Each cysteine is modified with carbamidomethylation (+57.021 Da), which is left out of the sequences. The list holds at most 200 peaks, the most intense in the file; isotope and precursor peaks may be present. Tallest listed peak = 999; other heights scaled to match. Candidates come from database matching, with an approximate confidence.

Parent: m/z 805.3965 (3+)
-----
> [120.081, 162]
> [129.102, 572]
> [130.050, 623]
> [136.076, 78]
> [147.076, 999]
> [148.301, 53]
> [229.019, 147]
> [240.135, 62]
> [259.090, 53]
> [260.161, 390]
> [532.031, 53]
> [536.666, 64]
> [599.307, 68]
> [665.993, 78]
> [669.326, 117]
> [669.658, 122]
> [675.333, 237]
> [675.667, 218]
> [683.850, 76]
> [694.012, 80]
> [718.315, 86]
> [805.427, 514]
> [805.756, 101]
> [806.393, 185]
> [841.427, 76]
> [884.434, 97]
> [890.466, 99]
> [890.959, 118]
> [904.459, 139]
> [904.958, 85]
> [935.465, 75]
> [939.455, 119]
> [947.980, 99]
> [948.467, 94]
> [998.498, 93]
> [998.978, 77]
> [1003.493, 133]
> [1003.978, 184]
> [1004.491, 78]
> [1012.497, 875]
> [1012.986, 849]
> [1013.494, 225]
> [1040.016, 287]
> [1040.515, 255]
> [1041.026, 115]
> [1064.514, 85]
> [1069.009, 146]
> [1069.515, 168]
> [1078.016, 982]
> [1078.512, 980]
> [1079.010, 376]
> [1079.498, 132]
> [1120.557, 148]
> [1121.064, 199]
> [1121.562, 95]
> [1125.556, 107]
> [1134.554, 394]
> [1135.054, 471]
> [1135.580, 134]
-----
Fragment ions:
147.076,y1 +Q
260.161,y2 +L
904.459,b15²⁺
947.980,b16²⁺ +S
1012.497,b17²⁺ +E
1078.016,b18²⁺ +M
1134.554,b19²⁺ +L
130.050,y1-NH3
1120.557,y9-H2O
240.135,b2-H2O
939.455,b16-NH3²⁺
1003.493,b17-H2O²⁺
1003.978,b17-NH3²⁺
1069.009,b18-H2O²⁺
1125.556,b19-H2O²⁺
259.090,int. EE
120.081,imm F
904.958,b15²⁺ 13C
1069.515,b18-H2O²⁺ 13C
1078.512,b18²⁺ 13C
1079.010,b18²⁺ 13C2
1121.562,y9-H2O 13C
1135.054,b19²⁺ 13C
Putative peptide: KETTEESIKETERFVSEMLQ, probability 90%
Bonds covered: 5 of 19

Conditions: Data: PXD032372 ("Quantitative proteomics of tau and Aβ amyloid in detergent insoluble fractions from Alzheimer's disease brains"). Origin (species): Homo sapiens. The peptides result from digestion with Lys-N. Setup: Orbitrap Eclipse, HCD.